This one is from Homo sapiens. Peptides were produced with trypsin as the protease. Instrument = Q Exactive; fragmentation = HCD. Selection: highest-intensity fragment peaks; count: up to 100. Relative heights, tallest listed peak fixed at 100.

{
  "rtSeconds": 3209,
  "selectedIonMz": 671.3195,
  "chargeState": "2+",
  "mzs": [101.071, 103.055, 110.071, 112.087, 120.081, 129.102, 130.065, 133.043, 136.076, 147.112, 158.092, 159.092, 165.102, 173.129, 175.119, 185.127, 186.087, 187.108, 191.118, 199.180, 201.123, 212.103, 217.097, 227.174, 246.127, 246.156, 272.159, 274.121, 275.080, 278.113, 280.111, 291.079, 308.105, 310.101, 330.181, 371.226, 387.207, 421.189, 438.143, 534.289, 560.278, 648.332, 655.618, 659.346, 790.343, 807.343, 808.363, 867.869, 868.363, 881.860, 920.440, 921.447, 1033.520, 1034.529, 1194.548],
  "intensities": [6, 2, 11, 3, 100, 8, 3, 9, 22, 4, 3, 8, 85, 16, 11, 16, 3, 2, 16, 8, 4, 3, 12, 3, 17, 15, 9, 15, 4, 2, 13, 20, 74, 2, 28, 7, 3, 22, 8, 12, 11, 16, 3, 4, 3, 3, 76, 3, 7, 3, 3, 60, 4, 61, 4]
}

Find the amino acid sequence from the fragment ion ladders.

With a charge of 2+, the precursor at m/z 671.3195 amounts to 1340.624 Da as a neutral molecule.

y series read C-terminus first; origin at water plus a proton (19.018):
y1 185.127: +166.109 = R(+10.01)
y2 272.159: +87.032 = S
y3 371.226: +99.067 = V
y4 534.289: +163.063 = Y
y5 648.332: +114.043 = N
y7 921.447: +273.115 = tentatively C(+57.02) + L/I, or S + W, order unknown
y8 1034.529: +113.082 = L/I
Delta mass, final y ion to intact peptide (MH+): 307.10 = tentatively C(+57.02) + F, order unknown

b ions: N-terminus first, starting mass one proton (1.007):
b2 308.105: +307.098 = tentatively C(+57.02) + F, order unknown
b3 421.189: +113.084 = L/I

Partial sequence: <gap 307.098>L<gap 273.115>NYVSR[+10.0083]. Mass does not tell L from I, so L stands for either.

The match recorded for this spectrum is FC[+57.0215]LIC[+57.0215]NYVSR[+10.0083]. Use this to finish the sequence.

307.098: FC[+57.0215], 307.099 by calculation
273.115: IC[+57.0215], 273.115 by calculation
Peptide mass: 1340.624 Da (calculated).

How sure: confident
Marked peaks: Imm-F at 120.081; Imm-C(cam) at 133.043; Imm-Y at 136.076; y1 at 185.127; int VS at 187.108; int LI-CO at 199.180; int LI at 227.174; int C[+57.0215]L-CO at 246.127; y2 at 272.159; int C[+57.0215]L at 274.121; int C[+57.0215]N at 275.080; int NY at 278.113; a2 at 280.111; b2 at 308.105; y3 at 371.226; int C[+57.0215]LI at 387.207; b3 at 421.189; int C[+57.0215]NY at 438.143; y4 at 534.289; y5 at 648.332; y7 at 921.447; y8 at 1034.529